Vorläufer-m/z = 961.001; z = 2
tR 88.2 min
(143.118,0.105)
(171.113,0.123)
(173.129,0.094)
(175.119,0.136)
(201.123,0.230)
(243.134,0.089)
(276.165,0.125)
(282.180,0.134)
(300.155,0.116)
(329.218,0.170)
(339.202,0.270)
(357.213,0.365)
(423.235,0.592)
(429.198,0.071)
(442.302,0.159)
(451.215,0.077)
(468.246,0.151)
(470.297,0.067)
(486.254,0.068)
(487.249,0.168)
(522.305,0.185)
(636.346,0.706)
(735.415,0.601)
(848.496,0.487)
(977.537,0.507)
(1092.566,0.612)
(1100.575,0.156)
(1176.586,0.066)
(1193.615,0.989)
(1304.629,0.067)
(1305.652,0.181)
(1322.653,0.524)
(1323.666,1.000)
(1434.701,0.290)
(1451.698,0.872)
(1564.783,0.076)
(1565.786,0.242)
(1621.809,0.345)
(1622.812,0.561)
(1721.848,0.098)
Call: ISVGLEETDELVNVFTR - high, 99%
Modified residues: none; Elemental formula: C84H137N21O30; Calculated monoisotopic mass: 1919.9840 Da; Bonds covered: 15 of 16; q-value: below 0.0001; Protein: cystathionine gamma-synthase (SMACR_08318, A0A8S8ZR56); Position in protein: 515-531; Measured neutral mass: 1919.987 Da
Annotation: 143.118 (GL-CO internal) | 171.113 (GL internal) | 173.129 (a2) | 175.119 (y1) | 201.123 (b2) | 243.134 (LE internal) | 276.165 (y2) | 282.180 (b3-H2O) | 300.155 (GLE internal) | 329.218 (a4) | 339.202 (b4-H2O) | 357.213 (b4) | 423.235 (y3) | 429.198 (GLEE internal) | 442.302 (a5) | 470.297 (b5) | 522.305 (y4) | 636.346 (y5) | 735.415 (y6) | 848.496 (y7) | 977.537 (y8) | 1092.566 (y9) | 1176.586 (y10-NH3) | 1193.615 (y10) | 1322.653 (y11) | 1451.698 (y12) | 1564.783 (y13) | 1621.809 (y14) | 1622.812 (y14 iso1)

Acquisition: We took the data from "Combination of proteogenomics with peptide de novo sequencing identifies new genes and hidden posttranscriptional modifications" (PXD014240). Species of origin: Sordaria macrospora. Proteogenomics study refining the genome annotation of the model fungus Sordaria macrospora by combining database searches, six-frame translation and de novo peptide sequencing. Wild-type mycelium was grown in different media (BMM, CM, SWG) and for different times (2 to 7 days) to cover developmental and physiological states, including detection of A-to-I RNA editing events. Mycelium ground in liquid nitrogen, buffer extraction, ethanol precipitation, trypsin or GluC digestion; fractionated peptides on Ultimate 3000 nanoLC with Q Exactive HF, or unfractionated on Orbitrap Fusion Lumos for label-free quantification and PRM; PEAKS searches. Digestion enzyme: trypsin.